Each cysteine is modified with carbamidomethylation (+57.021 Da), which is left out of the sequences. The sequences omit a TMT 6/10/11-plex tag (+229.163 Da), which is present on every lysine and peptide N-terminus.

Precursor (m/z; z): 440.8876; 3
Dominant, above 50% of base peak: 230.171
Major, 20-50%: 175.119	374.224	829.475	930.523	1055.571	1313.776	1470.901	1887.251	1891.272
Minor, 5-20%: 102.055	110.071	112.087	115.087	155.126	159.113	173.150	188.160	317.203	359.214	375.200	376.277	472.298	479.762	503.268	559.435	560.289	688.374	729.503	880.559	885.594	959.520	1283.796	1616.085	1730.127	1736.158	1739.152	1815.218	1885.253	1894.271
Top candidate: ELTDEEAER, probability 90%
Elemental formula: C51[13C]4H90N13[15N]O23; Theoretical neutral mass: 1319.6408 Da; Precursor error: +0.1 ppm; Explained intensity: 29%; Bond coverage: 5 of 8; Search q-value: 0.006; Protein's organism: Homo sapiens; Residues whose order the peaks leave open: T3-D4, A7-E8
Peak assignments:
102.055 → E immonium
112.087 → R-NH3 immonium
175.119 → y1
230.171 → cleaved tag
359.214 → b1
375.200 → y3
472.298 → b2
688.374 → b4

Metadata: Sample organism: Homo sapiens. Sample details: strain: iPSC line with NKX2-1 GFP and SFTPC tdTomato reporters; material: iPSC-derived alveolar epithelial type 2 cells; genotype: doxycycline-inducible KRAS G12D in AAVS1; extract: whole proteome; tmt mix: doxycycline vs vehicle. The proteins had been digested by trypsin. Data acquired on Q Exactive HF-X. Fragment m/z values are singly charged equivalents where a charge could be assigned, and as recorded otherwise.